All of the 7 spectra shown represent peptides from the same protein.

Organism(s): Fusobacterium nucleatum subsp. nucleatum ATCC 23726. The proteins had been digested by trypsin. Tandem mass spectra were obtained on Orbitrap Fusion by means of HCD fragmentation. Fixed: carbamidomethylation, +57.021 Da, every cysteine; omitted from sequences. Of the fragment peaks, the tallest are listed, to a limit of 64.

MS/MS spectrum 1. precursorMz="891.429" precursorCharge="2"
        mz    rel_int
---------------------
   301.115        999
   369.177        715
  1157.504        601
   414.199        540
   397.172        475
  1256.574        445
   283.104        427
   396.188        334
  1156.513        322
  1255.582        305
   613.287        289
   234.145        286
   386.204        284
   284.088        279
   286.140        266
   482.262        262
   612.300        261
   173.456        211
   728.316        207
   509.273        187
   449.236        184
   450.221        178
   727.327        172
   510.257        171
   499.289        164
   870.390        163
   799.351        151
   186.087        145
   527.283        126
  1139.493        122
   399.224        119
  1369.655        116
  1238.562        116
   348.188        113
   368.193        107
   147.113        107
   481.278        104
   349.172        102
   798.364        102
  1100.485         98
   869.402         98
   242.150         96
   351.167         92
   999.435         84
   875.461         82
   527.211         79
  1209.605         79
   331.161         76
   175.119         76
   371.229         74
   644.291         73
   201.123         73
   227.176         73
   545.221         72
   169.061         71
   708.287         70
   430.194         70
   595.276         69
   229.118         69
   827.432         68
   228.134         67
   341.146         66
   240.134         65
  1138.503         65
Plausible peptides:
  QGDLIVGTEAADYTNSK (99%)
Annotated peaks: y1 147.113 | b2-NH3 169.061 | b2 186.087 | int(DL-CO) 201.123 | int(LI) 227.176 | int(DL) 229.118 | y2 234.145 | b3-H2O 283.104 | b3-NH3 284.088 | int(GDL) 286.140 | b3 301.115 | y3-NH3 331.161 | y3 348.188 | int(IVGT) 371.229 | a4 386.204 | b4-H2O 396.188 | b4-NH3 397.172 | int(GDLI) 399.224 | b4 414.199 | y4 449.236 | a5 499.289 | b5-H2O 509.273 | b5-NH3 510.257 | b5 527.283 | y5-NH3 595.276 | y5 612.300 | y6 727.327 | y7 798.364 | y8 869.402 | y11-H2O 1138.503 | y11-NH3 1139.493 | y11 1156.513 | y12-NH3 1238.562 | y12 1255.582 | y12 isotope 1256.574

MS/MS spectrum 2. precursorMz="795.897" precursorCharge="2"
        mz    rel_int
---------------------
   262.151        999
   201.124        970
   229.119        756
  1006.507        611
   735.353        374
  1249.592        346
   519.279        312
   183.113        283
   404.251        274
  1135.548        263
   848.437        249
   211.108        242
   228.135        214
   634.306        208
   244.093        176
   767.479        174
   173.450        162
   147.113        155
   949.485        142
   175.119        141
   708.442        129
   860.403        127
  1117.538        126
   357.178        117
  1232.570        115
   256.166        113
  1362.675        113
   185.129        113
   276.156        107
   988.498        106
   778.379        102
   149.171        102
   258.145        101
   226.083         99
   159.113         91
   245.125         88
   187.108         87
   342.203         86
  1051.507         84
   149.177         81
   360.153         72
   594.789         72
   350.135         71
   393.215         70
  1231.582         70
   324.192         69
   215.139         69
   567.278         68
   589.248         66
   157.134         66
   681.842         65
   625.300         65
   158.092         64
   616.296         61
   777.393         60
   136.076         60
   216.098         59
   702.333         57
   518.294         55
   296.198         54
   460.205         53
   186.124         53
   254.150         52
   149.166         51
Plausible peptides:
  EVINEGTLTDDKEK (99%)
Annotated peaks: y1 147.113 | a2 201.124 | b2-H2O 211.108 | int(TL) 215.139 | int(NE-CO) 216.098 | int(NE-H2O) 226.083 | int(IN) 228.135 | b2 229.119 | int(NE) 244.093 | y2-H2O 258.145 | y2 276.156 | b3-H2O 324.192 | b3 342.203 | int(INE) 357.178 | y3 404.251 | int(TDDK) 460.205 | y4 519.279 | b5-H2O 567.278 | y5-H2O 616.296 | y11^2+ 625.300 | y5 634.306 | y12^2+ 681.842 | y6 735.353 | y7 848.437 | y8 949.485 | y9-H2O 988.498 | y9 1006.507 | y10-H2O 1117.538 | y10 1135.548 | y11-H2O 1231.582 | y11-NH3 1232.570 | y11 1249.592 | y12 1362.675

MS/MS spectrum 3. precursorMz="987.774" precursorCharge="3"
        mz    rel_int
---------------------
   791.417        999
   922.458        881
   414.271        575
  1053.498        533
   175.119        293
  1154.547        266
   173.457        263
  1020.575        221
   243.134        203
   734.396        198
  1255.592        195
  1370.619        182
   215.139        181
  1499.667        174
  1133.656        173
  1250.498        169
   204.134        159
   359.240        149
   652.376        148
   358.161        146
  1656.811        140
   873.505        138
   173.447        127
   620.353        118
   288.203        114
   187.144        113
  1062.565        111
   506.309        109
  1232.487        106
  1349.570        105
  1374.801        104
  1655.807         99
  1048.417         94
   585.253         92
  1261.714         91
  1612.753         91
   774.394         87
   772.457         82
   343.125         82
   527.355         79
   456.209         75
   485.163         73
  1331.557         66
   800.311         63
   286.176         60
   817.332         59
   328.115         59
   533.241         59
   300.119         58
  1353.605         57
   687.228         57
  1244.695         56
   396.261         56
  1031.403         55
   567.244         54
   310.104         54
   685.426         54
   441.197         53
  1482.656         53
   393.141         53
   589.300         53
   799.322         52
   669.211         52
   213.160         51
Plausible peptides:
  GGDGSENSLSSGMAVLEDTTMMGNNFAIR (99%)
Annotated peaks: y1 175.119 | int(VL) 213.160 | int(LE-CO) 215.139 | int(LE) 243.134 | y2 288.203 | int(LED) 358.161 | y3 359.240 | b6-H2O 485.163 | y4 506.309 | y5 620.353 | b8-NH3 687.228 | y6 734.396 | y7-NH3 774.394 | y7 791.417 | b9-H2O 799.322 | b9-NH3 800.311 | b9 817.332 | y8 922.458 | b12 1048.417 | y9 1053.498 | y10 1154.547 | b14-H2O 1232.487 | b14 1250.498 | y11 1255.592 | b15-H2O 1331.557 | b15 1349.570 | y12-NH3 1353.605 | y12 1370.619 | y13 1499.667 | y14 1612.753

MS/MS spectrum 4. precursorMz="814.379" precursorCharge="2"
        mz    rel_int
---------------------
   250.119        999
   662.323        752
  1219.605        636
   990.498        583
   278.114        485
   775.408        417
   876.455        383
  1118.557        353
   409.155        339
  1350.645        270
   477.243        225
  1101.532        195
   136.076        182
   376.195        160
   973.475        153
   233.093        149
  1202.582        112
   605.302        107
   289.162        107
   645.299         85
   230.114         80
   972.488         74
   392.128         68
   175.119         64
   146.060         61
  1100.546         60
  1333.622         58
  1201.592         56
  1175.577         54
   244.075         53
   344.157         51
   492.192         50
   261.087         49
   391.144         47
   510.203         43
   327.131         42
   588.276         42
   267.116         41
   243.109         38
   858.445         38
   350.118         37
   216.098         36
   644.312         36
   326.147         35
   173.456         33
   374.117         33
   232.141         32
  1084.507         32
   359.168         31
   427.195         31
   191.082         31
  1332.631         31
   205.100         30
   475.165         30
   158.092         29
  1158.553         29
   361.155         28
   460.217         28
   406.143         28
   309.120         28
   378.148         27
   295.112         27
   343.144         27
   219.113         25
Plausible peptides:
  NYMTQNTLGQTSGGR (99%)
Annotated peaks: Imm-Y 136.076 | y1-NH3 158.092 | y1 175.119 | int(NT) 216.098 | int(TQ) 230.114 | y2 232.141 | int(QN) 243.109 | a2 250.119 | b2-NH3 261.087 | int(YM-CO) 267.116 | b2 278.114 | y3 289.162 | int(YM) 295.112 | int(TQN-H2O) 326.147 | int(MTQ-H2O) 343.144 | int(TQN) 344.157 | y4-NH3 359.168 | int(MTQ) 361.155 | y4 376.195 | b3-H2O 391.144 | b3-NH3 392.128 | b3 409.155 | y5-NH3 460.217 | y5 477.243 | b4-H2O 492.192 | b4 510.203 | y6-NH3 588.276 | y6 605.302 | y7-H2O 644.312 | y7-NH3 645.299 | y7 662.323 | y8 775.408 | y9-H2O 858.445 | y9 876.455 | y10-H2O 972.488 | y10-NH3 973.475 | y10 990.498 | y11-H2O 1100.546 | y11-NH3 1101.532 | y11 1118.557 | y12-H2O 1201.592 | y12-NH3 1202.582 | y12 1219.605 | y13-H2O 1332.631 | y13-NH3 1333.622 | y13 1350.645

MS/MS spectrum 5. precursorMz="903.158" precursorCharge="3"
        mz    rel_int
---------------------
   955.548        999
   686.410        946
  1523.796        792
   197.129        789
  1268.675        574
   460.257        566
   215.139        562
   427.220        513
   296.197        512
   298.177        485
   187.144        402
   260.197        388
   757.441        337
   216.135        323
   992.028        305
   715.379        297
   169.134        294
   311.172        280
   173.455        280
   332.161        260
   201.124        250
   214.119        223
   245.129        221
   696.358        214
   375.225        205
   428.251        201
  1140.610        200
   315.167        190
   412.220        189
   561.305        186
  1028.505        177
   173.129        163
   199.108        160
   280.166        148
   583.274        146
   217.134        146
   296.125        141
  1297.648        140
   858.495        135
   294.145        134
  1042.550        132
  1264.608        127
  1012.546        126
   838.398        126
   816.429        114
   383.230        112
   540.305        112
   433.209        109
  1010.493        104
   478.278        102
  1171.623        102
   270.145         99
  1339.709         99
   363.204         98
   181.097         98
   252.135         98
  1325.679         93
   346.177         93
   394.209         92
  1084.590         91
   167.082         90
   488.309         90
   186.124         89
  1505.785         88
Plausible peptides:
  ITVNPVTPFSKPSAPSEPTAPTIDIK (99%)
Annotated peaks: int(TV-CO) 173.129 | int(TP-H2O) 181.097 | int(VN-CO) 186.124 | a2 187.144 | b2-H2O 197.129 | int(TP) 199.108 | int(TV) 201.124 | int(VN) 214.119 | b2 215.139 | int(SK) 216.135 | int(PF-CO) 217.134 | int(PF) 245.129 | int(PTA-H2O) 252.135 | y2 260.197 | int(PTA) 270.145 | int(PVT-H2O) 280.166 | b3-H2O 296.197 | int(PVT) 298.177 | int(VNP) 311.172 | int(TVN) 315.167 | int(PFS) 332.161 | int(TPF) 346.177 | int(FSK) 363.204 | y3 375.225 | int(APTI) 383.230 | int(TVNP) 412.220 | int(PTID) 427.220 | b4 428.251 | int(TPFS) 433.209 | int(PFSK) 460.257 | y9^2+ 478.278 | y4 488.309 | int(PTIDI) 540.305 | int(PSEPTA) 583.274 | y6 686.410 | y7 757.441 | y8 858.495 | y9 955.548 | y19^2+ 992.028 | y20^2+ 1042.550 | y10 1084.590 | y22^2+ 1140.610 | y11 1171.623 | y12 1268.675 | y13 1339.709 | y15-H2O 1505.785 | y15 1523.796

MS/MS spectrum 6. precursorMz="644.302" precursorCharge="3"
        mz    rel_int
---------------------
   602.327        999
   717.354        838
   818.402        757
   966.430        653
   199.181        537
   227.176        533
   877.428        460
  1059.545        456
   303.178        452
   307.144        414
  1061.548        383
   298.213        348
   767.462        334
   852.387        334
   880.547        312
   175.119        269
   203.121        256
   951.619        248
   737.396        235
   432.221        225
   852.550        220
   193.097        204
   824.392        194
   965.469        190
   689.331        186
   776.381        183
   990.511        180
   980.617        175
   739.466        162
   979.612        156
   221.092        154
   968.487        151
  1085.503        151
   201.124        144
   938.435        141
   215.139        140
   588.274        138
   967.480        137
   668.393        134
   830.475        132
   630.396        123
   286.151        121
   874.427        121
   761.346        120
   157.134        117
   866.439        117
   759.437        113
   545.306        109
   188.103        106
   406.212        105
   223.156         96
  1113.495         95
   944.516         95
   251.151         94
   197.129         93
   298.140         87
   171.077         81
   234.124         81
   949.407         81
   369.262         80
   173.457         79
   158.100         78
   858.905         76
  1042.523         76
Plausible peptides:
  NTTRDTYNFTDGLEQR (99%)
Annotated peaks: y1 175.119 | a2 188.103 | y2-NH3 286.151 | y2 303.178 | y3 432.221 | y4 545.306 | b5 588.274 | y5 602.327 | y6 717.354 | y7 818.402 | a7 824.392 | b7 852.387 | a8 938.435 | b8-NH3 949.407 | y8 965.469 | b8 966.430 | a9 1085.503 | b9 1113.495
Probable second peptide in the scan: ILAITSGENIEK (2+, m/z 644.36): b2 227.176 | b3 298.213 | y7 776.381 | y8 877.428 | y9 990.511 | y10 1061.548

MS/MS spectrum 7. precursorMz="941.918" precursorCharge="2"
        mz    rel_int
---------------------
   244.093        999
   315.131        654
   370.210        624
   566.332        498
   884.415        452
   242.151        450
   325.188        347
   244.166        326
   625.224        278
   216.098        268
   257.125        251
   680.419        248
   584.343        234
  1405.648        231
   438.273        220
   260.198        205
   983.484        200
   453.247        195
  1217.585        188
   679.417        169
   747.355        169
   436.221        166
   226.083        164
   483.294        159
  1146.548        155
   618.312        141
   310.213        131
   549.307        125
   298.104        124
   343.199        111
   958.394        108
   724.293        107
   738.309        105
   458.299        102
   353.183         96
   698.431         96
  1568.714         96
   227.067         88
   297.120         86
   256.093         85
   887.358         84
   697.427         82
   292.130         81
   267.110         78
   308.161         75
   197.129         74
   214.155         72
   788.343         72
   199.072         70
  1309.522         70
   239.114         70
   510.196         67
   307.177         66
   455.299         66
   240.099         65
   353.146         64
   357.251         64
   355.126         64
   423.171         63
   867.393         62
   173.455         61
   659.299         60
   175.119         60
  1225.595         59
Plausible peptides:
  NEAYGMAYVHENEDIK (99%)
Annotated peaks: a2 216.098 | b2-H2O 226.083 | b2-NH3 227.067 | b2 244.093 | y2 260.198 | int(AYG) 292.130 | b3-H2O 297.120 | b3-NH3 298.104 | b3 315.131 | int(AYGM) 423.171 | int(HENE) 510.196 | y5 618.312 | y6 747.355 | y7-NH3 867.393 | y7 884.415 | y8 983.484 | y9 1146.548 | y10 1217.585 | y12 1405.648 | y13 1568.714

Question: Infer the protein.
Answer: Autotransporter beta-domain protein (HMPREF0397_1283, D5RDJ8).